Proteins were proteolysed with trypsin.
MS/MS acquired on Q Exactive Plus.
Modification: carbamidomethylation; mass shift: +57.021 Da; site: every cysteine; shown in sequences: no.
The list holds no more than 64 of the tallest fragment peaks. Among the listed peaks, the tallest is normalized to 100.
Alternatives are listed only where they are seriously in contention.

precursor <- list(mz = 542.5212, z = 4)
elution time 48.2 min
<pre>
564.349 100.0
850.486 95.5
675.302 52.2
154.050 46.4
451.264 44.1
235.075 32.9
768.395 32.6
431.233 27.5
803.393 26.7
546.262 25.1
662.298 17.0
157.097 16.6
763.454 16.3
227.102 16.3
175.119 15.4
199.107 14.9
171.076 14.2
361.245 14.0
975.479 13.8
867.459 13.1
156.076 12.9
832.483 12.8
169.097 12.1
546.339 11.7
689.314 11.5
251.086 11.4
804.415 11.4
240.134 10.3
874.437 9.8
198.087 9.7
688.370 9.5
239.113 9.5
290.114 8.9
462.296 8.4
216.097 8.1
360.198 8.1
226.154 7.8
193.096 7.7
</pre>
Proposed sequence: GPKPALPEGTEDTAKEDAANR (prob. 99%)
Modified residues: none | Monoisotopic mass: 2166.0553 Da | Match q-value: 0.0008 | Observed mass: 2166.056 Da | Specificity: one end was not made by the enzyme
Fragment ions:
- internal PA, 169.097
- y1, 175.119
- internal PE-28, 199.107
- internal PK, 226.154
- internal PE, 227.102
- y3, 360.198
- y4, 431.233
- b5, 451.264
- y5, 546.262
- b6-18, 546.339
- b6, 564.349
- y6, 675.302
- y13^2+, 689.314
- y7, 803.393
- y8, 874.437
- y9, 975.479